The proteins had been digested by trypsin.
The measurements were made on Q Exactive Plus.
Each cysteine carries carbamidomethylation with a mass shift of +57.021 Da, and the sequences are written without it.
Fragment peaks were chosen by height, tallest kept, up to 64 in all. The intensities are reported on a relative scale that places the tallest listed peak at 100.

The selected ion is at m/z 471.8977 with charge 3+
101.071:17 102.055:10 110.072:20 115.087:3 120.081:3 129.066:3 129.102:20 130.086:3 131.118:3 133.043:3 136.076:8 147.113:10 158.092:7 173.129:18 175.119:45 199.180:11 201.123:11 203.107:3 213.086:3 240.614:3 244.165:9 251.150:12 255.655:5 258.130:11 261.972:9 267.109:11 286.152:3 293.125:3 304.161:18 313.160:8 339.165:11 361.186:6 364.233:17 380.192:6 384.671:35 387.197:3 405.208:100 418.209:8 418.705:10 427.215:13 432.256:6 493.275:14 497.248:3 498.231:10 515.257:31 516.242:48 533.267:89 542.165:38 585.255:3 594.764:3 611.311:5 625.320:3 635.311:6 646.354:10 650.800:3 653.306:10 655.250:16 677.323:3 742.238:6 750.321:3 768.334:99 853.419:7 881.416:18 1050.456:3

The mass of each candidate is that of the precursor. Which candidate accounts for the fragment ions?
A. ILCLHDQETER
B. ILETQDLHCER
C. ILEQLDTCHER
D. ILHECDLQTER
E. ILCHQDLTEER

Choose D, ILHECDLQTER. Tally of matched b and y ions: 5 for A, 3 for B, 3 for C, 14 for D and 3 for E.

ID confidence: high
Assigned peaks: imm. Q at 101.071; imm. E at 102.055; imm. H at 110.072; imm. C(cam) at 133.043; y1-NH3 at 158.092; y1 at 175.119; a2 at 199.180; y3++ at 203.107; int. LH at 251.150; y4-H2O++ at 258.130; int. HE at 267.109; y2-H2O at 286.152; y2 at 304.161; b3 at 364.233; int. LHE at 380.192; b6++ at 384.671; y3-H2O at 387.197; y3 at 405.208; b4 at 493.275; y4-H2O at 515.257; y4-NH3 at 516.242; y4 at 533.267; int. HECD at 542.165; y9-H2O++ at 585.255; y5 at 646.354; y10++ at 650.800; b5 at 653.306; b6-H2O at 750.321; b6 at 768.334; a7 at 853.419; b7 at 881.416; y8 at 1050.456